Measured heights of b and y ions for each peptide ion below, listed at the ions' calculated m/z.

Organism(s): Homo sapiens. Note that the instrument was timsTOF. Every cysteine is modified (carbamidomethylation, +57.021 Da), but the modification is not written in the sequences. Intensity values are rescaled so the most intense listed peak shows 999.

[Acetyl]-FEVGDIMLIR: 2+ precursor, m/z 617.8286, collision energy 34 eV
319.129 484 b2
401.287 480 y3
418.197 292 b3
532.328 330 y4
645.412 350 y5
703.330 269 b6
760.439 207 y6
817.460 999 y7
916.528 596 y8
1045.571 161 y9

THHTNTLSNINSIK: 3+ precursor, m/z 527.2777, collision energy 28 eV
260.197 301 y2
346.659 763 b6^2
347.229 336 y3
376.173 345 b3
446.717 253 b8^2
461.272 319 y4
477.220 532 b4
574.356 262 y5
591.263 301 b5
688.399 384 y6
692.311 292 b6
775.431 999 y7
888.515 244 y8

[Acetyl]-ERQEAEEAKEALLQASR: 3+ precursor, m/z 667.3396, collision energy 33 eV
262.151 739 y2
393.175 664 b6^2
444.251 279 y8^2
461.247 999 y4
508.298 807 y9^2
543.817 279 y10^2
574.331 366 y5
585.263 639 b4
608.338 776 y11^2
621.784 664 b10^2
656.300 571 b5
657.302 751 b11^2
687.415 428 y6
713.844 769 b12^2
758.452 583 y7
770.386 682 b13^2
785.342 186 b6
834.415 534 b14^2
887.495 577 y8
914.385 242 b7
985.422 261 b8
1086.627 360 y10
1113.517 385 b9